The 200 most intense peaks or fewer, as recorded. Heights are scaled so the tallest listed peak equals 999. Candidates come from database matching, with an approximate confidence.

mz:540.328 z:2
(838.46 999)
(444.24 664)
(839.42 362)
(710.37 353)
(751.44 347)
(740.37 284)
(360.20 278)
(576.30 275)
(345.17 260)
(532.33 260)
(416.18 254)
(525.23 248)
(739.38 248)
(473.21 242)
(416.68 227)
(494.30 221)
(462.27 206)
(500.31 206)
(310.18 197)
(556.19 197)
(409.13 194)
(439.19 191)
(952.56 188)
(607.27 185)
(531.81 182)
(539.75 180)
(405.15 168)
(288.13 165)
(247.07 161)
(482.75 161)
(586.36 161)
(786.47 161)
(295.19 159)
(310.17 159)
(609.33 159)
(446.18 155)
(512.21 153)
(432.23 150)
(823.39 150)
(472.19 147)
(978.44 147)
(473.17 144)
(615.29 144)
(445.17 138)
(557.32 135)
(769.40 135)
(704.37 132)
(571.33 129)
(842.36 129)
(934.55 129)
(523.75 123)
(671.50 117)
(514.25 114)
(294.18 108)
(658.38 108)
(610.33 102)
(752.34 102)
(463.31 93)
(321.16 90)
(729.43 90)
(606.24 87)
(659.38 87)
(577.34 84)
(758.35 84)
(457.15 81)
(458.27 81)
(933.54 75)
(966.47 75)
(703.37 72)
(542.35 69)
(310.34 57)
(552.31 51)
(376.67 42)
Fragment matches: y2 294.18 | b4 458.27 | y4 494.30 | precursor-NH3^2+ 531.81 | b5 586.36 | y6 751.44 | b7 786.47 | y7 838.46 | b8 933.54
Peptide candidates: {"KISEKVTFK": "98%"}
Modifications: none | Elemental formula: C50H86N12O14 | Explained intensity: 18% | Protein: Outer membrane receptor proteins, mostly Fe transport (SAMN05444388_101690, A0A1M5H4G5) | Species: Flavobacterium johnsoniae | Residues whose order the peaks leave open: K1-I2, V6-T7

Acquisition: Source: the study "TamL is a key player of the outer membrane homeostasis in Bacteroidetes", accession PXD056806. The analysed material came from Flavobacterium johnsoniae. The peptides result from digestion with trypsin. The instrument in this experiment was timsTOF Pro.